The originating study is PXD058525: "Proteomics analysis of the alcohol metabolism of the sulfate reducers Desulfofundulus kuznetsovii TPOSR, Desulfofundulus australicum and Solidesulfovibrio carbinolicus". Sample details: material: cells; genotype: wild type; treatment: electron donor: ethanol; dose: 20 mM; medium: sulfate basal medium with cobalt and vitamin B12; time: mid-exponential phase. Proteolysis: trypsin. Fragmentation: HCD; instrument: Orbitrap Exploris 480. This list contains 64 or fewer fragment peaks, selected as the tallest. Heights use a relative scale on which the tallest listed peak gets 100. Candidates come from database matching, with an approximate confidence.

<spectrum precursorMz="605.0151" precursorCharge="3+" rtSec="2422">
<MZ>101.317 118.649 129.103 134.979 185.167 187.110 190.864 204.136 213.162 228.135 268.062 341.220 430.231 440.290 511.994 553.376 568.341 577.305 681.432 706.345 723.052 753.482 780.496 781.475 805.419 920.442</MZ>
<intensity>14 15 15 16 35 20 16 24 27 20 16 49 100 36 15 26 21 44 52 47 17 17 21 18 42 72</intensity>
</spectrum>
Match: IVQVIGAVIDVEFPEGK (prob. 99%)
Modified residues: none | Intensity explained: 79% | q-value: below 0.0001 | Neutral mass: 1812.023 Da | Order not fixed by the main ion series: I1-V2, G6-A7, P14-E15, G16-K17
Fragment assignments: 129.103: y1-H2O, 185.167: a2, 187.110: y2-NH3, 204.136: y2, 213.162: b2, 228.135: internal VQ, 341.220: b3, 430.231: y4, 440.290: b4, 553.376: b5, 577.305: y5, 681.432: b7, 706.345: y6, 780.496: b8, 805.419: y7, 920.442: y8